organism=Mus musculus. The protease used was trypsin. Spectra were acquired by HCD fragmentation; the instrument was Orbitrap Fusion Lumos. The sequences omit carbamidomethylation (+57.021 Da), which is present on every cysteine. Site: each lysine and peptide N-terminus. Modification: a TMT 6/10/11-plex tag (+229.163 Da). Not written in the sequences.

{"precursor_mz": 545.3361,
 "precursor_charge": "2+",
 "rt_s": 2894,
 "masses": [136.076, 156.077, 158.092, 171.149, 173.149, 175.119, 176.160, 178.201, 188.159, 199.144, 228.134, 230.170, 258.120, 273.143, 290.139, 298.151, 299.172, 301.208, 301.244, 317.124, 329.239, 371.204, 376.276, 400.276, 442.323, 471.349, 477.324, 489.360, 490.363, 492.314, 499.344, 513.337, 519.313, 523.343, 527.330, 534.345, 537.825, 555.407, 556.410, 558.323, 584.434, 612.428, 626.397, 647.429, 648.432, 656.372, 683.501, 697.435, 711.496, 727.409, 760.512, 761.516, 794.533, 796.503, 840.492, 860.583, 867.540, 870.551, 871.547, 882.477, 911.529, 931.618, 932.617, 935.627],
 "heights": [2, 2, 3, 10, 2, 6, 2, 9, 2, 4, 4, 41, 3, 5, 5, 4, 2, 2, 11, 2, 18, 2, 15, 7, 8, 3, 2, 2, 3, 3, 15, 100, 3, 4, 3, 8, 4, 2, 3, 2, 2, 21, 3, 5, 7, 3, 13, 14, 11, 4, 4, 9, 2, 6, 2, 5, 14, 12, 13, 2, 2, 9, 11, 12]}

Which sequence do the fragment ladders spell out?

Precursor m/z 545.3361 at 2+ works out to 1088.658 Da neutral mass.

b fragments, read from the N-terminus, starting with one proton (1.007):
b1 329.239: +328.232 = V with the terminal +229.16
b2 400.276: +71.037 = A
b3 499.344: +99.068 = V
b4 612.428: +113.084 = L/I
b5 711.496: +99.068 = V
(MH+ - H2O) less the final b ion: 360.16 = an unassigned stretch

Result: VAVLV<gap 360.16>, incomplete where a mass is shown. L = Leu or Ile.

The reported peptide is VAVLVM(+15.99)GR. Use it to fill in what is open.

360.16 Da is M(+15.99)GR, whose residues add up to 360.158.
Calculated mass 1088.658 Da; observed 1088.658 Da.

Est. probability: 98%
Fragment assignments: 158.092 y1-NH3+; 175.119 y1+; 230.170 intact tag; 301.244 a1+; 329.239 b1+; 400.276 b2+; 471.349 a3+; 499.344 b3+; 513.337 p-CH4SO++; 527.330 y5-CH4SO+; 584.434 a4+; 612.428 b4+; 626.397 y6-CH4SO+; 683.501 a5+; 697.435 y7-CH4SO+; 711.496 b5+; 794.533 b6-CH4SO+